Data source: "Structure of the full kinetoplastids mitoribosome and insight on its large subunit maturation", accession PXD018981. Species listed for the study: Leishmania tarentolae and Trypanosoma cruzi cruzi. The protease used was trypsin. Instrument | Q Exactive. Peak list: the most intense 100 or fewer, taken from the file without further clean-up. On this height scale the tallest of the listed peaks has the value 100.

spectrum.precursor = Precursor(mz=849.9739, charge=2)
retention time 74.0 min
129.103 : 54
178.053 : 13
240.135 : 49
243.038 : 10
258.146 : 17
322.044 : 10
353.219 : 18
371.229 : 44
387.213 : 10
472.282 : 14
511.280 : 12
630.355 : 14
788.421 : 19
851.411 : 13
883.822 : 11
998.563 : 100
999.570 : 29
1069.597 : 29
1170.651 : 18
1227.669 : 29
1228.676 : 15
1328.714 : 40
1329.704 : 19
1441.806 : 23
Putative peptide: EKLTGTAPIASSASPLR
Estimated confidence: confident
Runners-up: none
PTMs: none
Error: +1.2 ppm
Intensity explained: 77%
Cleavages seen: 9 of 16
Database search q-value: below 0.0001
Organism: Leishmania tarentolae
Observed mass: 1697.933 Da
Identified fragments:
y(10)	998.563
b(2)-H2O	240.135
b(3)	371.229
y(14)	1328.714
b(11)	1069.597
y(10) isotope	999.570
b(13)	1227.669
y(15)	1441.806
y(8)	788.421
b(3)-H2O	353.219
y(12)	1170.651
b(2)	258.146
b(13) isotope	1228.676
b(6)	630.355
b(4)	472.282
b(5)-H2O	511.280